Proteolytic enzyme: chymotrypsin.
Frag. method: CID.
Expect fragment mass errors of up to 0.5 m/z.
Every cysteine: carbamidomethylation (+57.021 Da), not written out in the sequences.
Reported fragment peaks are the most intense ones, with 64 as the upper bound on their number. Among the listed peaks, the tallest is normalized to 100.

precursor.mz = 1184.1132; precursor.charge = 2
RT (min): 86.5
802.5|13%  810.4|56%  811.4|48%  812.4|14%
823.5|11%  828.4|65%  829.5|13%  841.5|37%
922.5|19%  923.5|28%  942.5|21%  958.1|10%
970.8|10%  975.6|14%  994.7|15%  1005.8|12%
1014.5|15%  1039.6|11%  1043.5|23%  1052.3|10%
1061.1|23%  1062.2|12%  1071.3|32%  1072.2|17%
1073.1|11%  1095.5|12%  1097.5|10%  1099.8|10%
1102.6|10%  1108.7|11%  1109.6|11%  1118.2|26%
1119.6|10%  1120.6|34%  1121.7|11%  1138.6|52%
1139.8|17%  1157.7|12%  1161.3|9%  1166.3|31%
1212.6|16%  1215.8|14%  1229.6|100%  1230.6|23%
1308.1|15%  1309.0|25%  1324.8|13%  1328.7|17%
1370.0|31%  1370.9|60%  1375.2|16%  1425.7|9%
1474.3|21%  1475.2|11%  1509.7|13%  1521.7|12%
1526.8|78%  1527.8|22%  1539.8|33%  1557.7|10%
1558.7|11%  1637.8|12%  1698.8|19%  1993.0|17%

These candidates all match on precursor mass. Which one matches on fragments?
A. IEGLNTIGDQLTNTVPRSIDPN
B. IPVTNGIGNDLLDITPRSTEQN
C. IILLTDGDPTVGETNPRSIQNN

IILLTDGDPTVGETNPRSIQNN, candidate C. Matched ions (b and y): 2 for A, 1 for B and 19 for C.

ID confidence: confident
Fragment annotation:
y11	1229.6
y14	1526.8
y7	828.4
y7-H2O	810.4
b11	1138.6
b8	841.5
b11-H2O	1120.6
b15	1539.8
y20++	1071.3
b21++	1118.2
y9	1043.5
y11 isotope	1230.6
b20++	1061.1
y14 isotope	1527.8
y8	942.5
y16	1698.8
b11 isotope	1139.8
y12	1328.7
b19	1993.0
y11-NH3	1212.6
y19++	1014.5
y14-NH3	1509.7
y7 isotope	829.5
b13	1324.8
b15-H2O	1521.7
b10	1039.6
b8-H2O	823.5
b11-H2O isotope	1121.7
y18++	958.1
b14	1425.7